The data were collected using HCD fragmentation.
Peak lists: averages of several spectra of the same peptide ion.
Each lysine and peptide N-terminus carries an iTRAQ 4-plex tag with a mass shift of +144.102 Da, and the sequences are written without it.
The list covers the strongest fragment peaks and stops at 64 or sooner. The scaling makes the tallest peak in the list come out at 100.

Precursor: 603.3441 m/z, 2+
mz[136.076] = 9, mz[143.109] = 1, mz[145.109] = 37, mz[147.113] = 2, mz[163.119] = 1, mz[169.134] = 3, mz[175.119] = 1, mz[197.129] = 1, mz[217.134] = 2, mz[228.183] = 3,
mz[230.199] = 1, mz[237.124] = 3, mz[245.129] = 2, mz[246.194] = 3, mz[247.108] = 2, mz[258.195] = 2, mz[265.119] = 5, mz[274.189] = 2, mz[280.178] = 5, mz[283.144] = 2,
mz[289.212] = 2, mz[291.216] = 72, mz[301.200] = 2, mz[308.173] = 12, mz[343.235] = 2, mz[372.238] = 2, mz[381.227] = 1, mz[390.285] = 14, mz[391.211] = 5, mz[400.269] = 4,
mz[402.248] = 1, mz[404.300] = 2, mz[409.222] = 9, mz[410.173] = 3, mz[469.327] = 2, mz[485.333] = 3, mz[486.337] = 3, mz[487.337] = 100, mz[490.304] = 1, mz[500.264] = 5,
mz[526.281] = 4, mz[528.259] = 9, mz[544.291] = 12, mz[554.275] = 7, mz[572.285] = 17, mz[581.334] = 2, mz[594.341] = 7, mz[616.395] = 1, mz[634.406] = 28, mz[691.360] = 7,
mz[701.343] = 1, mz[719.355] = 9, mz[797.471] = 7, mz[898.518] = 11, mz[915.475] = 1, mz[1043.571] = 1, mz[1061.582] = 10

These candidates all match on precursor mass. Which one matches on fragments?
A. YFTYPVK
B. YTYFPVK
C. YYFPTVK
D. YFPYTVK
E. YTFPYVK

Candidate B. Count the b and y ions that match: 7 for A, 11 for B, 5 for C, 5 for D and 7 for E.

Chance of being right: 99%
Explained peaks: 291.216 = y1 | 390.285 = y2 | 487.337 = y3 | 634.406 = y4 | 797.471 = y5 | 898.518 = y6 | 308.173 = b1 | 409.222 = b2 | 572.285 = b3 | 719.355 = b4 | 915.475 = b6 | 274.189 = y1-NH3 | 469.327 = y3-H2O | 616.395 = y4-H2O | 391.211 = b2-H2O | 554.275 = b3-H2O | 701.343 = b4-H2O | 280.178 = a1 | 381.227 = a2 | 544.291 = a3 | 691.360 = a4 | 594.341 = p-H2O^2+ | 169.134 = int. PV-CO | 197.129 = int. PV | 217.134 = int. FP-CO | 237.124 = int. TY-CO | 245.129 = int. FP | 247.108 = int. TY-H2O | 265.119 = int. TY | 136.076 = immonium Y | 145.109 = cleaved tag